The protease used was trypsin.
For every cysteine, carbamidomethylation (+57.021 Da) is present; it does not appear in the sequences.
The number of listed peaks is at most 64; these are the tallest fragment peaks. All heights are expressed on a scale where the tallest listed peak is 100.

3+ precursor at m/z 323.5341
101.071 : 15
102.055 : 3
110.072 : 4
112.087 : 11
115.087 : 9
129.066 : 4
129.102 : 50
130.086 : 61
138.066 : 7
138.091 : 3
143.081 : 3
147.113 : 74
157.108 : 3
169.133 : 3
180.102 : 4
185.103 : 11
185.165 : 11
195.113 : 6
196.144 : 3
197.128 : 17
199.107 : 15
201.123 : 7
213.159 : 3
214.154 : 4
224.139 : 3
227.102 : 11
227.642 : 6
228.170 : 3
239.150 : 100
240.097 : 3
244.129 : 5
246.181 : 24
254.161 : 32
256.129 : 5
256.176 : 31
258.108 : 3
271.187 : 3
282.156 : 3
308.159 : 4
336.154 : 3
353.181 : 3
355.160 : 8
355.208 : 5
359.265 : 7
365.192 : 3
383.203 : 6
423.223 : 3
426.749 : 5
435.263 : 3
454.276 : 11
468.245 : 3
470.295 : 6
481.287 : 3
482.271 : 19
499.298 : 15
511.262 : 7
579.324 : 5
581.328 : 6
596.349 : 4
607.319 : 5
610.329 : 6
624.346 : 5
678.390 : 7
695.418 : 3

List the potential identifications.
VRPEQLVK (0.99)

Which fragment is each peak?
101.071,immonium Q
102.055,immonium E
112.087,immonium R-17
129.102,y1-18
130.086,y1-17
147.113,y1
185.165,int LV-28
199.107,int PE-28
213.159,int LV
227.102,int PE
228.170,y2-18
239.150,b2-17
240.097,int EQ-18
246.181,y2
254.161,int RP
256.176,b2
258.108,int EQ
355.160,int PEQ
359.265,y3
365.192,int RPE-18
383.203,int RPE
426.749,y7-17^2+
435.263,y7^2+
454.276,a4
468.245,int PEQL
470.295,y4-17
482.271,b4
511.262,int RPEQ
610.329,b5

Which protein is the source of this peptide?
Inter alpha-trypsin inhibitor, heavy chain 4 (Itih4, F7EYF5), residues 163 to 170.

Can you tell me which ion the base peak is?
At m/z 239.150: b2-17, corresponding to the first 2 residues (VR), charge 1+ after loss of ammonia.

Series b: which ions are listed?
b2, b4 and b5.